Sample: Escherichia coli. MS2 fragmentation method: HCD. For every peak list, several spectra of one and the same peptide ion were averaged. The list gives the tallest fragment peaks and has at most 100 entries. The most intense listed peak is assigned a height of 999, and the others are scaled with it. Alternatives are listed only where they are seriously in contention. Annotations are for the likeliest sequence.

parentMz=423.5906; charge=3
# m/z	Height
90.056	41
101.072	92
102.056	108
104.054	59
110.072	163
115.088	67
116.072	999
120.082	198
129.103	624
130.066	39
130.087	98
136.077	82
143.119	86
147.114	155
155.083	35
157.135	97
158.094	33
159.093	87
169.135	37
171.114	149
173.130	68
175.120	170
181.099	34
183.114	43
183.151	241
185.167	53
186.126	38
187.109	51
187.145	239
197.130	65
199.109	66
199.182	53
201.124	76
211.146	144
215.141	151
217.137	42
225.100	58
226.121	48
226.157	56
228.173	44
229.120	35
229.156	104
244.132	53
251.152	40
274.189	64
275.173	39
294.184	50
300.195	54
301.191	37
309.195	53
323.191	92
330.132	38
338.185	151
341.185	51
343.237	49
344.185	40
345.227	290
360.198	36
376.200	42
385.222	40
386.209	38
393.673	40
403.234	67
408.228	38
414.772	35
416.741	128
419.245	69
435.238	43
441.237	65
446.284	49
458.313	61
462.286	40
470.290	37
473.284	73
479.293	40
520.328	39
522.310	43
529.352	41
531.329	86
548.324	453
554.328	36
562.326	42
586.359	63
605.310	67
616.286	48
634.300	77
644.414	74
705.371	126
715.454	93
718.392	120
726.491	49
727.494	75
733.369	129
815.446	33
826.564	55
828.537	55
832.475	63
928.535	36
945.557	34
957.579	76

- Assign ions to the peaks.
  y1 = 147.11; y3 = 275.17; y4 = 403.23; y5 = 531.33; y6 = 644.41; y7 = 715.45; y8 = 828.54; y8++ = 414.77; y9 = 957.58; y9++ = 479.29; y11++ = 586.36; b2 = 199.11; b4 = 441.24; b5 = 554.33; y1-H2O = 129.10; y1-NH3 = 130.09; y2-NH3 = 201.12; y4-H2O = 385.22; y4-NH3 = 386.21; y9-H2O++ = 470.29; b2-H2O = 181.10; b3-H2O = 294.18; a2 = 171.11; imm. Q = 101.07; imm. E = 102.06

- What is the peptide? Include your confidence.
  1) PTIELALKQGAK, confident, 99%